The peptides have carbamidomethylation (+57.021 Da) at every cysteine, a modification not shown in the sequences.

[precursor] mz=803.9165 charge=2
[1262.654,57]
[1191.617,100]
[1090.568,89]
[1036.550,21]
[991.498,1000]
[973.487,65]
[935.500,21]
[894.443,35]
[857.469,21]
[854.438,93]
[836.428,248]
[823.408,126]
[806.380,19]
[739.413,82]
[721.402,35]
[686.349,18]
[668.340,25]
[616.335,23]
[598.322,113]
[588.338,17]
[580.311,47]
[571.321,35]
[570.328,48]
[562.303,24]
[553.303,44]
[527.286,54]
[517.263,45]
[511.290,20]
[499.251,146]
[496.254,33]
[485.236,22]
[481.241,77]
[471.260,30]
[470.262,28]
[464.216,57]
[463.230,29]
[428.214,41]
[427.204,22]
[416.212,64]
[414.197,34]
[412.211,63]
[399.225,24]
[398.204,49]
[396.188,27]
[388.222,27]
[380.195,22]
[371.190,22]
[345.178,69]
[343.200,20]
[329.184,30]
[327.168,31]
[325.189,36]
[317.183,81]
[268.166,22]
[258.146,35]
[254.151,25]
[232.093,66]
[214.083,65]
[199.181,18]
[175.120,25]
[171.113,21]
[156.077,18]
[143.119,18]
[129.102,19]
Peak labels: [(991.50, "y9"), (499.25, "b6-18"), (823.41, "y7"), (598.32, "b7-18"), (1191.62, "y11"), (1090.57, "y10"), (317.18, "a4"), (345.18, "b4"), (232.09, "b3"), (214.08, "b3-18"), (973.49, "y9-18"), (416.21, "b5"), (1262.65, "y12"), (398.20, "b5-18"), (517.26, "b6"), (258.15, "internal SGL"), (894.44, "y8"), (496.25, "y9^2+"), (327.17, "b4-18"), (329.18, "internal SGLA"), (388.22, "a5"), (668.34, "internal PGLERD"), (616.34, "b7"), (268.17, "internal VPA"), (427.20, "y3"), (171.11, "internal GL"), (343.20, "internal GLAT"), (806.38, "y7-17"), (143.12, "internal GL-28"), (156.08, "y1"), (588.34, "a7")]
Best hit: SSGLATVPAPGLERDH
Confidence in the match: high, 99%
Mods: none
Calculated monoisotopic mass: 1605.8111 Da
Error: +4.6 ppm
Taxon: Homo sapiens
Neutral mass: 1605.818 Da
Cleavage: one end was not made by the enzyme
Residues the ladder does not order: S1-G3, P10-E13, R14-D15

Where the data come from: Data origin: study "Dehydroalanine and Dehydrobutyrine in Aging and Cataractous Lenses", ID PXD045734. Biological source: Homo sapiens. The sample: material: lens fiber cells; extract: urea-insoluble fraction; lens region: outer nucleus. Enzyme: trypsin. The mass spectrometer used was Q Exactive, with HCD as the fragmentation method.